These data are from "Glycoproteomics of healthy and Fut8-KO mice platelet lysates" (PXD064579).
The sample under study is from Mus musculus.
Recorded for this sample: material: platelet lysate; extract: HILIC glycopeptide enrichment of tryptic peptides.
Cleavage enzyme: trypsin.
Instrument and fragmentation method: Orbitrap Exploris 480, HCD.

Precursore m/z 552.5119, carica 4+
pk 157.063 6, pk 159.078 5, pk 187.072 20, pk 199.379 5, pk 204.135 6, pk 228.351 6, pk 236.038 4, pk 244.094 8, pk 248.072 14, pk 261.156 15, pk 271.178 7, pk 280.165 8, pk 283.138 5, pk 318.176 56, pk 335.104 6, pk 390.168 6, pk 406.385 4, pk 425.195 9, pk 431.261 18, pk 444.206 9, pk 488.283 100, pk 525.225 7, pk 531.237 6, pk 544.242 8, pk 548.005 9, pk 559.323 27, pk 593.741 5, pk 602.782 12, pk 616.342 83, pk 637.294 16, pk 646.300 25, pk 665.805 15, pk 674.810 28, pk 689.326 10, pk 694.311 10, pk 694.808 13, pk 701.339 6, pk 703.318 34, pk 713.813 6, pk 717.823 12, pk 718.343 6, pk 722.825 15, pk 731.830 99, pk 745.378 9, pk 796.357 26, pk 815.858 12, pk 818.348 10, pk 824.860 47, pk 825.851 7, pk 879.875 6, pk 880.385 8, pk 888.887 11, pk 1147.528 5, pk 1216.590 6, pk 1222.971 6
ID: C[Carbamidomethyl]SSC[Carbamidomethyl]KRPITGGSGGGEGAGLGGGK [very high]
Modifications: carbamidomethylation on C1 and carbamidomethylation on C4
Molecular formula: C86H147N31O33S2
Monoisotopic mass: 2206.0219 Da
Precursor error: -1.5 ppm
Intensity explained: 85%
Backbone bonds with an ion: 16 of 23
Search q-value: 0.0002
Taxon: Mus musculus
Precursor neutral mass: 2206.018 Da
Peak assignments: 204.135 [y2+] | 261.156 [y3+] | 318.176 [y4+] | 431.261 [y5+] | 488.283 [y6+] | 559.323 [y7+] | 280.165 [y7++] | 616.342 [y8+] | 745.378 [y9+] | 248.072 [b2+] | 335.104 [b3+] | 390.168 [b6++] | 1147.528 [b10+] | 602.782 [b11++] | 646.300 [b12++] | 674.810 [b13++] | 703.318 [b14++] | 731.830 [b15++] | 796.357 [b16++] | 531.237 [b16+++] | 824.860 [b17++] | 888.887 [b19++] | 637.294 [b12-H2O++] | 665.805 [b13-H2O++] | 694.311 [b14-H2O++] | 694.808 [b14-NH3++] | 722.825 [b15-H2O++] | 815.858 [b17-H2O++] | 879.875 [b19-H2O++] | 880.385 [b19-NH3++] | 548.005 [parent-H2O++++] | 159.078 [internal TG] | 187.072 [internal GE] | 244.094 [internal GGE]